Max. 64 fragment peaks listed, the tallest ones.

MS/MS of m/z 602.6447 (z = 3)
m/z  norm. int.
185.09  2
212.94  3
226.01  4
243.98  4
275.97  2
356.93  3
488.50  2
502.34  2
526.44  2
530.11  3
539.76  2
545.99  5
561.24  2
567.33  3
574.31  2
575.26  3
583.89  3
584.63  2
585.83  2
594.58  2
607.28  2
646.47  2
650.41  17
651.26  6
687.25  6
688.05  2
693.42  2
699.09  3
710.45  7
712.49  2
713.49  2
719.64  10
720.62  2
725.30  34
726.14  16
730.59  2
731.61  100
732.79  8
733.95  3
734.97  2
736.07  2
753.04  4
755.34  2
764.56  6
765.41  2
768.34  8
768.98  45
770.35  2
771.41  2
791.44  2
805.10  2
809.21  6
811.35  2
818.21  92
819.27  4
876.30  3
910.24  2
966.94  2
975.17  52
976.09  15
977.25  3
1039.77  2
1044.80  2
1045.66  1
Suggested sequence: GLVSPDM[Oxidation]LTNDIQMKK (confidence 0.90)
Elemental formula: C76H132N20O26S2
Precursor error: +3.3 ppm
Protein: Trigger factor (tig, A0A2T5ILQ5)
Measured neutral mass: 1804.912 Da
Residues the ladder does not order: G1-L2, P5-K16
Fragment ions:
m/z 725.30: y12 2+
m/z 768.98: y13 2+
m/z 818.21: y14 2+

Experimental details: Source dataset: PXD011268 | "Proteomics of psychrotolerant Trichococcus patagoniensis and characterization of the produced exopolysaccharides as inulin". The sample under study is from Trichococcus patagoniensis. The sample: strain: DSM 18806T; material: cells; treatment: growth at 30 °C; extract: French press lysate, in-gel tryptic digest; fraction: gel slice a. Digestion was done with trypsin. Instrument: LTQ Orbitrap; fragmentation: CID. MS2 resolution: low (0.5 m/z tolerance).